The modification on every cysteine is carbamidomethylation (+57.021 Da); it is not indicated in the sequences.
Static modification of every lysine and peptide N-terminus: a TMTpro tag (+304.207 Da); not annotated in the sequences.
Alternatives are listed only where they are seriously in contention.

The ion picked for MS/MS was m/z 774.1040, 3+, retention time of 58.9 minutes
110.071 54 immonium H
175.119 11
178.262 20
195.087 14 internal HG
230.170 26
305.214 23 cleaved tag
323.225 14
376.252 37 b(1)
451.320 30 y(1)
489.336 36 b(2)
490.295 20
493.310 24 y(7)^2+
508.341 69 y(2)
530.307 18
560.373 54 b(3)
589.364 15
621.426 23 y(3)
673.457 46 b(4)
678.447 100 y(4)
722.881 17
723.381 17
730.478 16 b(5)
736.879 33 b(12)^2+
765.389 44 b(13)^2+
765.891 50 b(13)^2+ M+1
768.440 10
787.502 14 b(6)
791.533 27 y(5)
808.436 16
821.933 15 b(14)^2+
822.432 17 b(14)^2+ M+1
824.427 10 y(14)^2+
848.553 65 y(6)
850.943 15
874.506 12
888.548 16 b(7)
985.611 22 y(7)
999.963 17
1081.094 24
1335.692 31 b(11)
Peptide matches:
- ALALGGTCTGEHGIGLGK	99%
Elemental formula: C88[13C]14H172N24[15N]4O30S
Calculated monoisotopic mass: 2319.2866 Da
Bonds covered: 14 of 17
Protein: Probable D-lactate dehydrogenase, mitochondrial (Ldhd, Q7TNG8)
Protein positions: 432-449

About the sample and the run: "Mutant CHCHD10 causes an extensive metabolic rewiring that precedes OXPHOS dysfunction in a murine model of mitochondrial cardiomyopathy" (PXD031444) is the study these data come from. Sampled organism(s): Mus musculus. Experimental condition: material: heart. The proteins had been digested by trypsin. The fragmentation method was HCD, and the measurements were made on Orbitrap Fusion Lumos.